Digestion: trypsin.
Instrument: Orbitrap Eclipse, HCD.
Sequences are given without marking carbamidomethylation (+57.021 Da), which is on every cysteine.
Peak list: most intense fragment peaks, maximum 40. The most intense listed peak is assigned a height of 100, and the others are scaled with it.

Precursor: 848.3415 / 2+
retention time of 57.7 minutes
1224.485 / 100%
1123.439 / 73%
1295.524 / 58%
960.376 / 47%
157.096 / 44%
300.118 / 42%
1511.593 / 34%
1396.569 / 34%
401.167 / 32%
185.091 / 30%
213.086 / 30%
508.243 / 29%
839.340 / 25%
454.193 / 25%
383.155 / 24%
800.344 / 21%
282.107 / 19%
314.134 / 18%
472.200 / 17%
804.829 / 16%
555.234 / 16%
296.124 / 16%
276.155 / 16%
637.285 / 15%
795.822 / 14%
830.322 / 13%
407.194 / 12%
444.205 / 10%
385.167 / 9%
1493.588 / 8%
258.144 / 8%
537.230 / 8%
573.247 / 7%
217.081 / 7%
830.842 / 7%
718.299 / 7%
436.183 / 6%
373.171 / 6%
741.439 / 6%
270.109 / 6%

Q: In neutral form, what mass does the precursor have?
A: The value is 1694.668 Da, the product of (m/z − 1.00728) and 2.

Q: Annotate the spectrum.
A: 276.155 -> y2 | 407.194 -> y3 | 508.243 -> y4 | 637.285 -> y5 | 800.344 -> y6 | 960.376 -> y7 | 1123.439 -> y8 | 1224.485 -> y9 | 1295.524 -> y10 | 1396.569 -> y11 | 1511.593 -> y12 | 804.829 -> y13++ | 185.091 -> b2 | 300.118 -> b3 | 401.167 -> b4 | 472.200 -> b5 | 573.247 -> b6 | 258.144 -> y2-H2O | 1493.588 -> y12-H2O | 795.822 -> y13-H2O++ | 282.107 -> b3-H2O | 383.155 -> b4-H2O | 454.193 -> b5-H2O | 555.234 -> b6-H2O | 718.299 -> b7-H2O | 157.096 -> a2 | 373.171 -> a4 | 444.205 -> a5 | 839.340 -> precursor-H2O++ | 213.086 -> internal PD | 217.081 -> internal DT | 296.124 -> internal PDT-H2O | 314.134 -> internal PDT | 385.167 -> internal PDTA

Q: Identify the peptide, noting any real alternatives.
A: SPDTATYCYETMEK, probability 99%

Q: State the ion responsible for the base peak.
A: m/z 1224.485 = y9; the last 9 residues (TYCYETMEK), charge 1+.